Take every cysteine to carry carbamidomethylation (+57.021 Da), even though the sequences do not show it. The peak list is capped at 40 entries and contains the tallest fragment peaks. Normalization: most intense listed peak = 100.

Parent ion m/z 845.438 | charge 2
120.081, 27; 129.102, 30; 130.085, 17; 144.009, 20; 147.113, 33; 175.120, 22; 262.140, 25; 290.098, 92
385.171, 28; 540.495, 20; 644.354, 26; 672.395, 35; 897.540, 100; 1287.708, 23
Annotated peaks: 120.081 imm(F); 129.102 y1-H2O; 130.085 y1-NH3; 147.113 y1; 262.140 y2; 290.098 b3; 385.171 b4-H2O; 644.354 y11²⁺; 672.395 y6; 897.540 y8; 1287.708 y11
Leading candidate: SDSLFNEPKPSIIDK, probable
Chemical formula: C75H120N18O26 | Calculated monoisotopic mass: 1688.8621 Da | Explained intensity: 88% | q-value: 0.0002 | Precursor neutral mass: 1688.861 Da

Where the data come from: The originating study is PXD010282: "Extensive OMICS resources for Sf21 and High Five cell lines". Organisms in this study: Spodoptera frugiperda and Trichoplusia ni. Experimental condition: strain: High Five; material: cells; extract: tryptic peptides, high pH reversed-phase prefractionated; method: MaxQuant Andromeda peak list, HCD FTMS. Proteins were proteolysed with trypsin. Fragment peaks have been charge-reduced to 1+ wherever their charge could be determined.